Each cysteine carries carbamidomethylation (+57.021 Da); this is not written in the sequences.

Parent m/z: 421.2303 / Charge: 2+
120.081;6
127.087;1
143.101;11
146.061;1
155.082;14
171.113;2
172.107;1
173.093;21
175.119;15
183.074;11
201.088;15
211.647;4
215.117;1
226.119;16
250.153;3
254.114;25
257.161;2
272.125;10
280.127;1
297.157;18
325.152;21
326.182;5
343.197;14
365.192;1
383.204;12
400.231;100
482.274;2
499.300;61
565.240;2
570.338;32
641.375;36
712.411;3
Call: EAAAVGPAR
Confidence: 99%
Formula: C35H60N12O12
Calculated monoisotopic mass: 840.4454 Da
Backbone bonds with an ion: 6 of 8
Organism: Brucella abortus
Neutral mass: 840.446 Da
Marked peaks:
y4: 400.231
y5: 499.300
y7: 641.375
y6: 570.338
b3-H2O: 254.114
b4-H2O: 325.152
a2: 173.093
int(GPA): 226.119
b2: 201.088
y1: 175.119
int(GP): 155.082
y4-NH3: 383.204
b2-H2O: 183.074
b3: 272.125
y3-NH3: 326.182
y5^2: 250.153
y8: 712.411
y5-NH3: 482.274
int(AV): 171.113
int(GP-CO): 127.087

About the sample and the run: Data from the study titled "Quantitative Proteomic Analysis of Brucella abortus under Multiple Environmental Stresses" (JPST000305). In terms of species, the sample is from Brucella abortus. Cells were washed, sonicated in lysis buffer, then proteins were reduced, alkylated and trypsin-digested in solution. Nano-LC C18, 195 min gradient, Q Exactive HF, data-dependent top-15 HCD, label-free quantification with Proteome Discoverer/SEQUEST. Sample conditions: strain: 104-M; material: cells. enzyme=trypsin.